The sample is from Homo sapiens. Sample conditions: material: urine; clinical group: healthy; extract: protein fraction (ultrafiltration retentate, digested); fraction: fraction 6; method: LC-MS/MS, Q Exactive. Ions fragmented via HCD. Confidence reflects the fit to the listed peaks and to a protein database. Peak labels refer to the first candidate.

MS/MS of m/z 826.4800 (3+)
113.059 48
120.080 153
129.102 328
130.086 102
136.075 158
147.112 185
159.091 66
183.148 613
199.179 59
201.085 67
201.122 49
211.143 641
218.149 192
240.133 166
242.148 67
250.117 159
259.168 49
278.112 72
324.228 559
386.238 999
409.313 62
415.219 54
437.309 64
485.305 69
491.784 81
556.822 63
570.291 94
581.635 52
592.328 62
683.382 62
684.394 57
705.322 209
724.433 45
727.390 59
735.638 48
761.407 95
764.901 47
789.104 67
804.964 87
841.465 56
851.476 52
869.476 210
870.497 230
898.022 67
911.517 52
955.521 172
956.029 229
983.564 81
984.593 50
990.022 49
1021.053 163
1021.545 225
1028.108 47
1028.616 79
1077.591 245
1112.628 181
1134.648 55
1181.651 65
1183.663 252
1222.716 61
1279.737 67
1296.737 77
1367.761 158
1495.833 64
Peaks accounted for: 129.102 = y1-H2O | 130.086 = y1-NH3 | 147.112 = y1 | 183.148 = a2 | 201.085 = AE internal | 201.122 = y2-NH3 | 211.143 = b2 | 218.149 = y2 | 240.133 = PAA internal | 242.148 = IQ internal | 324.228 = b3 | 386.238 = y4 | 409.313 = a4 | 415.219 = DSVI internal | 437.309 = b4 | 485.305 = y5 | 556.822 = y10++ | 570.291 = PLLMD internal | 592.328 = y11++ | 683.382 = b6 | 684.394 = y13++ | 724.433 = y7-NH3 | 804.964 = y15++ | 869.476 = b8 | 870.497 = y8 | 898.022 = y17++ | 955.521 = y18++ | 956.029 = y18++ M+1 | 1021.053 = y19++ | 1077.591 = y20++ | 1112.628 = y10 | 1181.651 = b11 | 1183.663 = y11 | 1296.737 = y12 | 1495.833 = y14
Likeliest peptide: LPLLMDSVIQALAELEQKVPAAK
How sure: fairly high
Molecular formula: C112H193N27O33S; Bond coverage: 16 of 22; Protein: N-acetylmuramoyl-L-alanine amidase (PGLYRP2, Q96PD5); Measured neutral mass: 2476.418 Da